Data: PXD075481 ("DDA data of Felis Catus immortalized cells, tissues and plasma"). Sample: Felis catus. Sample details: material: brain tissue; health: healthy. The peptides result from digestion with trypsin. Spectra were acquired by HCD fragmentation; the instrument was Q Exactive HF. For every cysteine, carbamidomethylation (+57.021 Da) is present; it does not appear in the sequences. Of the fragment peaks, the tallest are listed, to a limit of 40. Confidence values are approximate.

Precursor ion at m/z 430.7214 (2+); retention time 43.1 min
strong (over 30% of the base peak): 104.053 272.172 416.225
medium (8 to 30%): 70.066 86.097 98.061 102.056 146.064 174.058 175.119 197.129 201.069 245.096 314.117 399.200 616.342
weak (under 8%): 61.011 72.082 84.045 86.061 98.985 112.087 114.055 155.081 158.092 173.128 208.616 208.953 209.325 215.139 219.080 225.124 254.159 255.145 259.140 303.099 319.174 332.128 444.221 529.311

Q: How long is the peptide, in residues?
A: Residue count: 8.

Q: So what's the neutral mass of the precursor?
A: Take the m/z, subtract 1.00728, multiply what remains by 2, and you get 859.428 Da.

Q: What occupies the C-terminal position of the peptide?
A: Arginine, symbol R.

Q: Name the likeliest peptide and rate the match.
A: [Acetyl]-AMSLPGSR (high)

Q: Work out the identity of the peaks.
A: 70.066 Imm-P, 86.061 a1, 86.097 Imm-L/I, 104.053 Imm-M, 112.087 Imm-R-NH3, 114.055 b1, 155.081 int. PG, 158.092 y1-NH3, 175.119 y1, 201.069 int. MS-H2O, 208.616 y4++, 219.080 int. MS, 245.096 b2, 314.117 b3-H2O, 319.174 y3, 332.128 b3, 399.200 y4-NH3, 416.225 y4, 529.311 y5, 616.342 y6

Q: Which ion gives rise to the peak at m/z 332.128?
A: Ion: b3. m/z: 332.128. Corresponds to the first 3 residues (AMS), charge 1+.

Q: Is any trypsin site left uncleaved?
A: No site was missed.

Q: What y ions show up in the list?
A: y1, y3, y4, y5 and y6.

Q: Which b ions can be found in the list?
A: b1, b2 and b3.